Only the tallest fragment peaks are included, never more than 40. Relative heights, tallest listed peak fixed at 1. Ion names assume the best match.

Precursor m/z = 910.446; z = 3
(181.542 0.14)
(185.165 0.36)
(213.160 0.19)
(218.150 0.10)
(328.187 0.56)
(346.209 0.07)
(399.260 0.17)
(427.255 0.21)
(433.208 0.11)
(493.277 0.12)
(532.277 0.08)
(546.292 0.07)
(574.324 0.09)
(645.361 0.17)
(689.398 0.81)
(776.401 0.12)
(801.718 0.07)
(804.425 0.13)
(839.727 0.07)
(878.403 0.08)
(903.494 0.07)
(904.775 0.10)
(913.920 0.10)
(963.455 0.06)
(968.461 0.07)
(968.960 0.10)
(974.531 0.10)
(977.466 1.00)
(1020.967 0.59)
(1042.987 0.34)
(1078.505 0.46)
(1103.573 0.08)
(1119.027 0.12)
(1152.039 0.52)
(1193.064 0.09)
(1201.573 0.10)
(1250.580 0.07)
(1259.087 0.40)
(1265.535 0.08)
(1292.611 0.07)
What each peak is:
185.165	a(2)
213.160	b(2)
218.150	y(2)
328.187	b(3)
346.209	y(3)
399.260	a(4)
427.255	b(4)
433.208	internal DVFA
493.277	y(4)
574.324	b(5)
645.361	b(6)
689.398	y(6)
776.401	b(7)
804.425	y(7)
839.727	y(24)³⁺
903.494	y(8)
904.775	prec-NH3³⁺
968.461	y(19)-H2O²⁺
968.960	y(19)-NH3²⁺
974.531	y(9)
977.466	y(19)²⁺
1042.987	y(20)²⁺
1078.505	y(21)²⁺
1152.039	y(22)²⁺
1193.064	y(23)-NH3²⁺
1201.573	y(23)²⁺
1250.580	y(24)-NH3²⁺
1259.087	y(24)²⁺
ID: VIDVFAMPQSGTGVSVEAVDPVFQAK with a potassium ion in place of a proton (+37.956 Da) (unlocalised)
Chance of being right: 90%
Neutral mass: 2728.316 Da

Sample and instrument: Sample organism: Homo sapiens. Cleaved with trypsin. Mass spectrometer used: Orbitrap Eclipse.